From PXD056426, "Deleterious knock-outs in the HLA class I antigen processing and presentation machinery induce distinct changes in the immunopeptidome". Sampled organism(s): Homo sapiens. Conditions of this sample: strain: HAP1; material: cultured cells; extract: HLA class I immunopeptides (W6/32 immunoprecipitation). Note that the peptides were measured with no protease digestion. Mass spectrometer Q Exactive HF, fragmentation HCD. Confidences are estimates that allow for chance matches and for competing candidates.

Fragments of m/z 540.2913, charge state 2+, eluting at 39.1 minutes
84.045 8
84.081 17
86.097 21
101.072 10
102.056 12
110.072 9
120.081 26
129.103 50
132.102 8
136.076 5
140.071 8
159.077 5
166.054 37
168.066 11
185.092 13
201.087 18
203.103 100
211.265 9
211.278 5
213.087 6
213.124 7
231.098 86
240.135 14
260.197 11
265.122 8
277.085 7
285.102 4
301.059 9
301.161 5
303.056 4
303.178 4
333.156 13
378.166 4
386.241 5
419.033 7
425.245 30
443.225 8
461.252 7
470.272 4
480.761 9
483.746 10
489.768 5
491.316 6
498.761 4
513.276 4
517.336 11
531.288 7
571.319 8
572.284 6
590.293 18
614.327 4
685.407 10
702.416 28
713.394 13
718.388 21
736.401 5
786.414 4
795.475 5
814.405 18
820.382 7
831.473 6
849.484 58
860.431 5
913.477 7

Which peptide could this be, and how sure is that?
TEFGQKEKL [firm, 99%]

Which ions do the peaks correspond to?
203.103 a2; 231.098 b2; 849.484 y7; 425.245 y7²⁺; 702.416 y6; 120.081 immonium F; 86.097 immonium L/I; 84.081 immonium K-NH3; 333.156 int(FGQ); 102.056 immonium E; 260.197 y2; 517.336 y4; 101.072 immonium Q; 480.761 y8-H2O²⁺; 84.045 immonium E-H2O; 132.102 y1; 443.225 int(GQKE); 820.382 b7; 531.288 p-H2O²⁺; 461.252 int(FGQK); 213.087 b2-H2O; 831.473 y7-H2O; 386.241 int(KEK); 489.768 y8²⁺; 378.166 b3